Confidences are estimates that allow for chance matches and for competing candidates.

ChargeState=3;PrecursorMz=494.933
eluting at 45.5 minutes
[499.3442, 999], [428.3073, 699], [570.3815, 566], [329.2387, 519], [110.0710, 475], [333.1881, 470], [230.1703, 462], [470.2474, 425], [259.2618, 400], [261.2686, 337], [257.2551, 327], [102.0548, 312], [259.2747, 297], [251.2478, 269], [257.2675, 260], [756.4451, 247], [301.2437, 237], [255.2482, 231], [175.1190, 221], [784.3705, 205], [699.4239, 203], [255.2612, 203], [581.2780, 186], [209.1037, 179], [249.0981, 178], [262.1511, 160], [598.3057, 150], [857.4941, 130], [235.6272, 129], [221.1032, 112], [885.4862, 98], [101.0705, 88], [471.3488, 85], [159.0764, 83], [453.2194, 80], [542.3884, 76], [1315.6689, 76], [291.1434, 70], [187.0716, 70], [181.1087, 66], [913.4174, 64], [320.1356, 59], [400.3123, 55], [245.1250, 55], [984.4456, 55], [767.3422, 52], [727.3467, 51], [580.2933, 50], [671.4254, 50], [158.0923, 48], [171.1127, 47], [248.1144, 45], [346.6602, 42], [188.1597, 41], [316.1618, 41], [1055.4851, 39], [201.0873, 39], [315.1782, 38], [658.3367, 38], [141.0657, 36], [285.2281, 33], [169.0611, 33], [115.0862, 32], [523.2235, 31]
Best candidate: [TMT6plex]-VVAAEGEQHASR 99%
Calculated monoisotopic mass: 1481.7789 Da; Intensity explained: 74%; Bonds covered: 11 of 11; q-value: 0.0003; Source protein: Erythrocyte band 7 integral membrane protein (MGAL_10B051408, A0A8B6EXJ6); Location: 210-221; Protein's organism: Mytilus galloprovincialis; Observed mass: 1481.777 Da
Marked peaks: 101.07 immonium Q, 102.05 immonium E, 110.07 immonium H, 141.07 internal AS-H2O, 158.09 y1-NH3, 159.08 internal AS, 169.06 internal EG-H2O, 171.11 internal VA, 175.12 y1, 181.11 internal HA-CO, 187.07 internal EG, 201.09 internal AE, 209.10 internal HA, 230.17 cleaved tag, 235.63 y4(2+), 245.13 y2-NH3, 262.15 y2, 291.14 y5-NH3(2+), 301.24 a1, 315.18 y3-H2O, 316.16 y3-NH3, 329.24 b1, 333.19 y3, 400.31 a2, 428.31 b2, 453.22 y4-NH3, 470.25 y4, 471.35 a3, 499.34 b3, 542.39 a4, 570.38 b4, 580.29 y5-H2O, 581.28 y5-NH3, 598.31 y5, 671.43 a5, 699.42 b5, 727.35 y6, 756.45 b6, 767.34 y7-NH3, 784.37 y7, 857.49 a7, 885.49 b7, 913.42 y8, 984.45 y9, 1055.49 y10

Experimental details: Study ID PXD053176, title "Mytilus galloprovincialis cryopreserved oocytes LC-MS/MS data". Sampled organism(s): Mytilus galloprovincialis. The digest was prepared with trypsin. Acquisition was done on LTQ Orbitrap Elite.